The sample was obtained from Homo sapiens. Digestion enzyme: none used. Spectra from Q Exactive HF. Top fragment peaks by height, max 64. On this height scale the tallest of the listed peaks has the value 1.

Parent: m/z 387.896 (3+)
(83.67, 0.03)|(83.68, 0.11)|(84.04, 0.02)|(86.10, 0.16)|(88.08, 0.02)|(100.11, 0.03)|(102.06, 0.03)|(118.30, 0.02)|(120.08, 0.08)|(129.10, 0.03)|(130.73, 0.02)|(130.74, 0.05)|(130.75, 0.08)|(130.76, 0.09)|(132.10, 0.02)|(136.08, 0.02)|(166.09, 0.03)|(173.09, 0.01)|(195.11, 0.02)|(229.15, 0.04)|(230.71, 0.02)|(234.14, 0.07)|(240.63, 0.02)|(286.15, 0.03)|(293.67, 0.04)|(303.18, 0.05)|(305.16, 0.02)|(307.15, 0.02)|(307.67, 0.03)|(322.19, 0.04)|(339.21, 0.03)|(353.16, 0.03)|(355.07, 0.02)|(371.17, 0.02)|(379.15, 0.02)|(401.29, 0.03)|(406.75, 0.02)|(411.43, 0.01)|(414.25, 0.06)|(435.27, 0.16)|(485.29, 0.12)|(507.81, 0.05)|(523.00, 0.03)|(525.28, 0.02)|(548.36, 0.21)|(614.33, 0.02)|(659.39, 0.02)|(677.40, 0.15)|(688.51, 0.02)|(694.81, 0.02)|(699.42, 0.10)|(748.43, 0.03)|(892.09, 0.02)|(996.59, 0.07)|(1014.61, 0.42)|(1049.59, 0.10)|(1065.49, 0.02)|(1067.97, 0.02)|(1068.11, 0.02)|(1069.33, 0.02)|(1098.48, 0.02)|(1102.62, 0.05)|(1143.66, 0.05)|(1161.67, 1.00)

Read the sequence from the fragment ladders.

Converting the precursor at m/z 387.896 (3+) to neutral mass gives 1160.666 Da.

The y ladder begins at 19.018 (water plus a proton) and is read from the C-terminus:
y1 166.09: +147.07 = F
y2 322.19: +156.10 = R
y3 435.27: +113.08 = L/I
y4 548.36: +113.09 = L/I
y5 677.40: +129.04 = E
y6 748.43: +71.03 = A
From the end of the y ladder to the whole peptide (MH+): 413.24 = a gap, not read here

b series read N-terminus first; origin at a proton (1.007):
b2 286.15: +285.14 = a gap consistent with E + R, or V + W
b3 414.25: +128.10 = K
b4 485.29: +71.04 = A
b5 614.33: +129.04 = E
b? 996.59: +382.26 = a gap, not read here
The last b ion falls 147.07 short of MH+ minus water, which corresponds to F

These singly charged ions give only part of the sequence: [gap 285.14]KAELLRF. Leu and Ile weigh the same, so both are written L.

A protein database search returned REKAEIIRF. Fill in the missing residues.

285.14 Da is RE, whose residues add up to 285.144.
Whole peptide: calculated 1160.667 Da, measured 1160.666.

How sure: 99%
Matched peaks:
166.09,y1
322.19,y2
435.27,y3
548.36,y4
677.40,y5
339.21,y5²⁺
748.43,y6
286.15,b2
414.25,b3
485.29,b4
614.33,b5
307.67,b5²⁺
996.59,b8
305.16,y2-NH3
659.39,y5-H2O
234.14,b4-H2O²⁺
1161.67,precursor
84.04,imm. E-H2O
86.10,imm. L/I
102.06,imm. E
120.08,imm. F